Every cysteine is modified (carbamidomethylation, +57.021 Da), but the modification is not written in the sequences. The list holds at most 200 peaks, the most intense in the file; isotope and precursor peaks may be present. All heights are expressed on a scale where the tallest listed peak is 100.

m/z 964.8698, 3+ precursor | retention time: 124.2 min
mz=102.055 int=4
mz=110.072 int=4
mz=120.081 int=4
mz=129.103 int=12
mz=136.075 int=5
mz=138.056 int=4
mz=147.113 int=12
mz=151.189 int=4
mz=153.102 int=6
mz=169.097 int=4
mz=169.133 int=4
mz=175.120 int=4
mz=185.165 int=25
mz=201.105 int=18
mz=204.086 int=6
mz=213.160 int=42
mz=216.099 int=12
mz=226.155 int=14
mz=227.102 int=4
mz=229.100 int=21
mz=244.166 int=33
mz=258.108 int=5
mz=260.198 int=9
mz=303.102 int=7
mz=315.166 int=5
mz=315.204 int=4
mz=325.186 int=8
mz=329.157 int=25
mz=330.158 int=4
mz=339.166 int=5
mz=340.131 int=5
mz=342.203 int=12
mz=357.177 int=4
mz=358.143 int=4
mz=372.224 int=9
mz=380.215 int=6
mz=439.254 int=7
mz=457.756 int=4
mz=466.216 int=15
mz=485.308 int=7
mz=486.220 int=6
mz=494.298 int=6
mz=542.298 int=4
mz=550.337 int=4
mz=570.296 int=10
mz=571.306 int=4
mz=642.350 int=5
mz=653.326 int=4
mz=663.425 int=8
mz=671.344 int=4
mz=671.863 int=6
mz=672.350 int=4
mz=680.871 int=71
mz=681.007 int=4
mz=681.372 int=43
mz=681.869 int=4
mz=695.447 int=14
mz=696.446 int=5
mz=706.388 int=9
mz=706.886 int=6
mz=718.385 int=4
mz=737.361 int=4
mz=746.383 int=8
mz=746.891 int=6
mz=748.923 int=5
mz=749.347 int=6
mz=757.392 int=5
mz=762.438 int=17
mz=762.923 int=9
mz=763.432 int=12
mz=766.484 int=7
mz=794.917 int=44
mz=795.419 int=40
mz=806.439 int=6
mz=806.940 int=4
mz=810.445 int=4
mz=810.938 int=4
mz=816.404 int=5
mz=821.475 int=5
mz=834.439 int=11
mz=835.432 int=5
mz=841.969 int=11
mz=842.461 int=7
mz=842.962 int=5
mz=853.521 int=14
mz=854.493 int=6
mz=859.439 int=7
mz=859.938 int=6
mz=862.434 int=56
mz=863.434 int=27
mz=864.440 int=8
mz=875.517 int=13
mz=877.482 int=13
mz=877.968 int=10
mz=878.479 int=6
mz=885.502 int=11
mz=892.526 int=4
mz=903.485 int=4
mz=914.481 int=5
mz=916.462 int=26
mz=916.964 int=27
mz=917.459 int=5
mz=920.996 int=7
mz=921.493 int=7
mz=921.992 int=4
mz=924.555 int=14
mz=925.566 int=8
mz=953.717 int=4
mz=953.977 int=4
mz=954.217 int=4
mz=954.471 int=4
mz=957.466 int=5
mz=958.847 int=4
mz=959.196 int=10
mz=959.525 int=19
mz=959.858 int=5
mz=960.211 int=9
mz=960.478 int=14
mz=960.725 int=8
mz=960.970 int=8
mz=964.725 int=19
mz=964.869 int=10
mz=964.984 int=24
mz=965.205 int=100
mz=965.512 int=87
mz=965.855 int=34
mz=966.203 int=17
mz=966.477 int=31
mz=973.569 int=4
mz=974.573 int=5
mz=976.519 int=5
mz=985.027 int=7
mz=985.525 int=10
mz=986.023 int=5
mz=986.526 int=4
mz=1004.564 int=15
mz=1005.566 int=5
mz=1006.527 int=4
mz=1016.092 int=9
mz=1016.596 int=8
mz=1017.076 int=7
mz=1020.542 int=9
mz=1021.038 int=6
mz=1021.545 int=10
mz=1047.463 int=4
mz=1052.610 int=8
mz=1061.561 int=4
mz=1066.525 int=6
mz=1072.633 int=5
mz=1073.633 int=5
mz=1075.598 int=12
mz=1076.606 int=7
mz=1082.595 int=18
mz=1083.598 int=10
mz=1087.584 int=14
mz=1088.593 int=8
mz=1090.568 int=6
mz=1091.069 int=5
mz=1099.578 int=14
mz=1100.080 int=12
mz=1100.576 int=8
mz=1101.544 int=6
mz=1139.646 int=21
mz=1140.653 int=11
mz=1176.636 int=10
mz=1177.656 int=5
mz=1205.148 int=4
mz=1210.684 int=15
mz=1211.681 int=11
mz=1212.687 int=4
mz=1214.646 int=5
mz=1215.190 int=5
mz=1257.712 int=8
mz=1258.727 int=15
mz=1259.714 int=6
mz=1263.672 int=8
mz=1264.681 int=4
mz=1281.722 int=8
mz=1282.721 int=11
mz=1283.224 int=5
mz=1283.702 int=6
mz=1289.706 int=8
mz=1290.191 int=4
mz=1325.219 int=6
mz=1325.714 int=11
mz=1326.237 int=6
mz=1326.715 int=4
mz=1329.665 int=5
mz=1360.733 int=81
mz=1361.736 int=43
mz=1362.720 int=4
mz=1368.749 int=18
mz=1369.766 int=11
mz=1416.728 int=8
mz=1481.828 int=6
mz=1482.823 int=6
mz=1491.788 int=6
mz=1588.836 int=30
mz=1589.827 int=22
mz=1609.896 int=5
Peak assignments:
110.072: Imm-H
129.103: y1-H2O+
147.113: y1+
226.155: y2-H2O+
244.166: y2+
315.204: y3+
325.186: PVQ internal
329.157: b3+
330.158: b3+ M+1
372.224: y4+
466.216: b4+
485.308: y5+
550.337: PKPVQ internal
642.350: b11++
695.447: y7+
696.446: y7+ M+1
706.388: b12++
706.886: b12++ M+1
749.347: b6+
762.923: b13++
766.484: y8+
806.439: b14++
806.940: b14++ M+1
834.439: a7+
841.969: b15++
853.521: y9+
862.434: b7+
863.434: b7+ M+1
864.440: b7+ M+2
877.482: b16++
920.996: b17++
921.493: b17++ M+1
921.992: b17++ M+2
924.555: y10+
925.566: y10+ M+1
959.196: precursor-NH3+++
959.525: precursor-NH3+++ M+1
959.858: precursor-NH3+++ M+2
964.869: precursor+++
976.519: b18-NH3++
985.027: b18++
985.525: b18++ M+1
986.023: b18++ M+2
986.526: b18++ M+3
1016.092: y21++
1016.596: y21++ M+1
1020.542: b19++
1021.038: b19++ M+1
1021.545: b19++ M+2
1052.610: y11+
1072.633: y22++
1087.584: b9+
1088.593: b9+ M+1
1090.568: b21-H2O++
1091.069: b21-H2O++ M+1
1099.578: b21++
1100.080: b21++ M+1
1100.576: b21++ M+2
1139.646: y12+
1140.653: y12+ M+1
1210.684: y13+
1211.681: y13+ M+1
1212.687: y13+ M+2
1281.722: y14+
1282.721: y25++
1283.224: y25++ M+1
1283.702: b11+
1289.706: b25++
1325.219: b26++
1325.714: b26++ M+1
1368.749: y15+
1481.828: y16+
1482.823: y16+ M+1
1609.896: y17+
What it could be:
1. RGDHPWIPKPVQISAASQASAPILGAPK - firm, 99%
Modified residues: none | Formula: C131H210N38O36 | Error: +3.7 ppm | Explained intensity: 33% | Backbone bonds with an ion: 21 of 27 | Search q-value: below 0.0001 | From protein: Microtubule-associated protein 6 (MAP6, Q96JE9) | Location: 168-195 | Measured neutral mass: 2891.588 Da | Order not fixed by the main ion series: R1-D3, P5-W6, P8-K9, P10-V11, P22-I23
Likely co-fragmented peptide: VLEPMPSTAEISTSGAVLK, charge 2, m/z 965.52; its peaks: b2+ 213.160, y2+ 260.198, b3+ 342.203, b4+ 439.254, b5+ 570.296, y8+ 762.438, y9+ 875.517, y10+ 1004.564, y11+ 1075.598, y14+ 1360.733, y16+ 1588.836

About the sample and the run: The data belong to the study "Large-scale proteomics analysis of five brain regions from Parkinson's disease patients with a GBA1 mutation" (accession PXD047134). Sample organism: Homo sapiens. Recorded for this sample: material: brain tissue; clinical group: idiopathic Parkinson's disease. Digestion enzyme: trypsin. Fragment spectra were generated by HCD and measured on Q Exactive HF.